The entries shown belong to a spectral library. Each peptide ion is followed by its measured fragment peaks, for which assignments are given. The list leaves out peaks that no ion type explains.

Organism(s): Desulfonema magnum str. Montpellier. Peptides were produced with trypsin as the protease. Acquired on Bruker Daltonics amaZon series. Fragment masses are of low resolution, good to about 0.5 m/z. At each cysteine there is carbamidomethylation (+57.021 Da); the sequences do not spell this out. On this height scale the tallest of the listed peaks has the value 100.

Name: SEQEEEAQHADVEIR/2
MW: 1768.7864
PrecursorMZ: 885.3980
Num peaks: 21
288.1 23 y2
417.3 14 y3
516.4 100 y4
584.4 13 y10²⁺
631.3 63 y5
649.1 17 y11²⁺
702.5 65 y6
704.5 21 a6 or y12-H2O²⁺
803.3 14 b7
839.5 88 y7
876.1 99 parent-H2O²⁺
950.6 19 y8-NH3
967.5 17 y8
1038.5 56 y9
1139.5 23 b10
1254.6 12 b11
1296.7 20 y11
1482.7 75 b13
1553.9 72 y13
1595.8 32 b14
1596.8 26 b14+i
Est. probability: 99%

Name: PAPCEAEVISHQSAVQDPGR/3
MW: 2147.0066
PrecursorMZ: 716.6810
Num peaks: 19
157.0 7 y1-H2O
329.2 34 y3
336.1 9 y6²⁺
547.8 5 y10²⁺
572.4 6 y5
591.4 9 y11²⁺
655.0 12 y18-H2O³⁺ or y18-NH3³⁺
660.8 100 b12²⁺ or y18³⁺
671.3 11 y6
697.7 10 y13²⁺
703.8 18 b13²⁺
797.5 45 y15²⁺
826.4 17 a8
852.9 10 b16²⁺ or y16-H2O²⁺
862.4 8 y16²⁺
910.9 60 b17²⁺
942.2 5 y17²⁺
1802.8 17 b17-NH3
1980.0 88 y18
Est. probability: 99%